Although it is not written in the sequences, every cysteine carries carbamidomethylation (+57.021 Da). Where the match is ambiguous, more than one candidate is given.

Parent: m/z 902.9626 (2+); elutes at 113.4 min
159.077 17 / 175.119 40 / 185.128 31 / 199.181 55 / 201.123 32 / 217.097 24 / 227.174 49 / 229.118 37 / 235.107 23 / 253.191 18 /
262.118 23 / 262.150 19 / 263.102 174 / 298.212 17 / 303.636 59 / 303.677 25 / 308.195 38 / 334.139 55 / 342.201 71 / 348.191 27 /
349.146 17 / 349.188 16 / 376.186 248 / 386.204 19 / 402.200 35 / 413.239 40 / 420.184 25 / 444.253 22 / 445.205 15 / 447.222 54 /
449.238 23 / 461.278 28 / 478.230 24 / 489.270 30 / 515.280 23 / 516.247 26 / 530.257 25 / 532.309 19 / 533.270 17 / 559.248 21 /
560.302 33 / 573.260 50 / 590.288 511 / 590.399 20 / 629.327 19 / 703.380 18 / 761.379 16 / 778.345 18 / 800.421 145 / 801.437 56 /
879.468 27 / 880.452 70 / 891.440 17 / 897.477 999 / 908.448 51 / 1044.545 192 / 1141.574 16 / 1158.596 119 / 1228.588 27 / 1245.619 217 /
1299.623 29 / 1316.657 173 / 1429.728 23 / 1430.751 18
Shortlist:
1. FDLLASNFPPLPGSSSR (0.99)
Modifications: none
Precursor error: -2.7 ppm
Backbone bonds with an ion: 11 of 16
From protein: La-related protein 4 (LARP4, Q71RC2)
Organism: Homo sapiens
Observed mass: 1803.911 Da
Residues the ladder does not order: F1-D2, P10-L11, P12-S15
Peak assignments: 897.477 = y9, 590.288 = y6, 376.186 = b3, 1245.619 = y12, 1044.545 = y10, 263.102 = b2, 1316.657 = y13, 800.421 = y8, 1158.596 = y11, 342.201 = internal-DLL, 880.452 = y9-NH3, 199.181 = internal-LL-CO, 908.448 = b8, 573.260 = y6-NH3, 227.174 = internal-LL, 175.119 = y1, 413.239 = internal-DLLA, 308.195 = internal-PPL, 229.118 = internal-DL, 560.302 = b5, 201.123 = internal-DL-CO, 185.128 = internal-LA, 489.270 = b4, 1299.623 = y13-NH3, 461.278 = a4, 879.468 = y9-H2O, 348.191 = a3, 1228.588 = y12-NH3, 420.184 = internal-ASNF, 1429.728 = y14, 262.118 = internal-NF, 449.238 = y9 2+, 235.107 = a2, 532.309 = a5, 629.327 = b6-H2O, 262.150 = y2, 386.204 = internal-LASN, 159.077 = internal-AS, 298.212 = internal-LLA, 761.379 = b7

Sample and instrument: Species listed for the study: Caenorhabditis elegans and Homo sapiens. The peptides result from digestion with trypsin. Which instrument and fragmentation? Q Exactive HF and HCD.